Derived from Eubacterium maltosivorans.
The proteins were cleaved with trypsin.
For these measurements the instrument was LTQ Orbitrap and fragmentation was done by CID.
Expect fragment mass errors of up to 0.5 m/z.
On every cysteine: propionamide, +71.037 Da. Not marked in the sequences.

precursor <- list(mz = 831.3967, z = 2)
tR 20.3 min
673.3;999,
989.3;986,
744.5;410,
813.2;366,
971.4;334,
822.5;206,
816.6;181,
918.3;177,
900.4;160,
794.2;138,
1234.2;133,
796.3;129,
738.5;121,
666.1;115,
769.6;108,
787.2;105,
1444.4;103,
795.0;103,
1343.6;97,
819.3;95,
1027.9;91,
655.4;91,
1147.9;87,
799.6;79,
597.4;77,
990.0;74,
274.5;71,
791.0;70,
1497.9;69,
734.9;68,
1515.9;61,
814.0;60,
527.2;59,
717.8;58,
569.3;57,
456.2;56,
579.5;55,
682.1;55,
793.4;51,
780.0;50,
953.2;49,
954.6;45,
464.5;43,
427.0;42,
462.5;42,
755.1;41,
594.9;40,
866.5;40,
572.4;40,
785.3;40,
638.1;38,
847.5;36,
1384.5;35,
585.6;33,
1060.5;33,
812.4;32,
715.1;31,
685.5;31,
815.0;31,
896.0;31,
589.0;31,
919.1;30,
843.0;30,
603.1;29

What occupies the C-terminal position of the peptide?
Lysine [K].

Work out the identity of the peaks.
m/z 744.5: y7
m/z 989.3: y9
m/z 1060.5: y10
m/z 738.5: y14^2+
m/z 918.3: b9
m/z 1343.6: b13
m/z 1444.4: b14
m/z 900.4: b9-18
m/z 971.4: b10-18
m/z 819.3: a8
m/z 655.4: b7-18 or y6-18
m/z 673.3: y6 or b7
m/z 822.5: parent-18^2+
m/z 919.1: b9 iso1

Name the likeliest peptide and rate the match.
DALQSSACAAPEQTAK
Match confidence: 99%

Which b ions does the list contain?
b9, b13 and b14.

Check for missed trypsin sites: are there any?
It has none.

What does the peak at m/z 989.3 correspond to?
m/z 989.3 is due to y9, that is, the last 9 residues (CAAPEQTAK), charge 1+.